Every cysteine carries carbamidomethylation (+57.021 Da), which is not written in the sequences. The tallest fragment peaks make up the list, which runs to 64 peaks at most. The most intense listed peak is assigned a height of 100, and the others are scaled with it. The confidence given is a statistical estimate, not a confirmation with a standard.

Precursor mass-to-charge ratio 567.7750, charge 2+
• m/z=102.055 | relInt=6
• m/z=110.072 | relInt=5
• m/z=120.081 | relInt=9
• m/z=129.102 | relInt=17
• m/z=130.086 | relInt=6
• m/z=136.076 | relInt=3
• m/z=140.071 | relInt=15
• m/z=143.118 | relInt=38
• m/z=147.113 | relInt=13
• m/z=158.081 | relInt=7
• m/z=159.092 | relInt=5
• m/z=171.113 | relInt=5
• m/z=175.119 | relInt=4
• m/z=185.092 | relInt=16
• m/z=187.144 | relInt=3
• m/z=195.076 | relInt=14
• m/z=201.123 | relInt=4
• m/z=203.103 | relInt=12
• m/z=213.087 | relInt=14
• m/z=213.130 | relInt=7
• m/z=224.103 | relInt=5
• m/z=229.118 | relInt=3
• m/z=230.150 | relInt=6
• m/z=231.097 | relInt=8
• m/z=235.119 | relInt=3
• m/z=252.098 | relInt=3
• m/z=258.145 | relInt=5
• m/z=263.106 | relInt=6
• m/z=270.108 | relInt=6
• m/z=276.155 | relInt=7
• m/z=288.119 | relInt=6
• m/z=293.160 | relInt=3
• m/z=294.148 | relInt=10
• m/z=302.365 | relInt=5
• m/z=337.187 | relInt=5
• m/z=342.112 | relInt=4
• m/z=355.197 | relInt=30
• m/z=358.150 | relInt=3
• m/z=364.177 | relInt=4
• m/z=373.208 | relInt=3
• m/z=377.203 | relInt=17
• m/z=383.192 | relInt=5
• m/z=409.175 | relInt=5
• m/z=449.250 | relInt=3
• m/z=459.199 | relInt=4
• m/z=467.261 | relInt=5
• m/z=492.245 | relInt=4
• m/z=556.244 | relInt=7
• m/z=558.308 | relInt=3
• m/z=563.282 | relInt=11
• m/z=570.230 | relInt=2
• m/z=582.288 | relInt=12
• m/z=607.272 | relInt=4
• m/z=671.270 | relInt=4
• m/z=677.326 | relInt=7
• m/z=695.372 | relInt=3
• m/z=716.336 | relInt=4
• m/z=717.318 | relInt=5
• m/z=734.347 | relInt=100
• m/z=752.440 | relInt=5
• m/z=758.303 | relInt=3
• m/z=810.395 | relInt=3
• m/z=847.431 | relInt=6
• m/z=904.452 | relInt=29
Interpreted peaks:
102.055 a1+
129.102 y1-H2O+
130.086 y1-NH3+
143.118 internal GI-CO
147.113 y1+
159.092 imm W
171.113 internal GI
203.103 a2+
213.087 b2-H2O+
231.097 b2+
258.145 y2-H2O+
270.108 b3-H2O+
276.155 y2+
288.119 b3+
358.150 internal GNW
377.203 y3+
383.192 b4-H2O+
459.199 internal GNWT
563.282 y4+
677.326 y5+
716.336 y6-H2O+
717.318 y6-NH3+
734.347 y6+
847.431 y7+
904.452 y8+
Best candidate: ETGIGNWTEK
How sure: secure
Error: +0.1 ppm; Explained intensity: 59%; Bonds covered: 8 of 9; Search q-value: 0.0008; Residues whose order the peaks leave open: E1-T2

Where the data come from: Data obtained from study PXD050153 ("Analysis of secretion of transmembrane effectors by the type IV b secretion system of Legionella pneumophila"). Source species: Legionella pneumophila. Digestion: trypsin. MS2 spectra: HCD, acquired on Q Exactive.